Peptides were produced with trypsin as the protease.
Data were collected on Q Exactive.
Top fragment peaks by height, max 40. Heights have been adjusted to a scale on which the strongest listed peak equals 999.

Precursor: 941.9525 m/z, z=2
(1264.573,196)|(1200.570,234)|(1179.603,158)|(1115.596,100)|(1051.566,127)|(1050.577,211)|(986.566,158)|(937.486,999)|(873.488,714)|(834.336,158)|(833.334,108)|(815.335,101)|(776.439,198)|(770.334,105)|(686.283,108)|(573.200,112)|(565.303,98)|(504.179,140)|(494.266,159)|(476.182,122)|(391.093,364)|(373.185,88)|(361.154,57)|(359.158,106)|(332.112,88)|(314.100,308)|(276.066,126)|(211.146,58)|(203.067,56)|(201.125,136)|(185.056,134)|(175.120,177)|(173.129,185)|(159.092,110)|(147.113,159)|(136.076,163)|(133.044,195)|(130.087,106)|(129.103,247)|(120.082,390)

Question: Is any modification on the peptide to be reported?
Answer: Yes. Modification entry: carbamidomethylation on C3 and oxidation on M14.

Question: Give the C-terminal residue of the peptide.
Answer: The residue is lysine (K).

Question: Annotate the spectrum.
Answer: 147.113 is y1 +K, 494.266 is y4 +SM[Oxidation]L, 565.303 is y5 +A, 937.486 is y8 +PFQ, 1050.577 is y9 +I, 1179.603 is y10 +E, 201.125 is b2 +SL, 361.154 is b3 +C[Carbamidomethyl], 476.182 is b4 +D, 833.334 is b7 +DLE, 129.103 is y1-H2O, 130.087 is y1-NH3, 873.488 is y8-CH4SO, 986.566 is y9-CH4SO, 573.200 is b5-H2O, 686.283 is b6-H2O, 815.335 is b7-H2O, 173.129 is a2, 211.146 is internal IP, 276.066 is internal C[Carbamidomethyl]D, 373.185 is internal PFQ, 391.093 is internal C[Carbamidomethyl]DD, 504.179 is internal LC[Carbamidomethyl]DD, 120.082 is immonium F, 133.044 is immonium C(cam)

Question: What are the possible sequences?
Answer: SLC[Carbamidomethyl]DDLEIPFQASM[Oxidation]LK
Assignment confidence: 0.99
Alternatives: none found

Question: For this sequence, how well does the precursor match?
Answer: With a calculated m/z of 941.9499, the error comes to +2.8 ppm.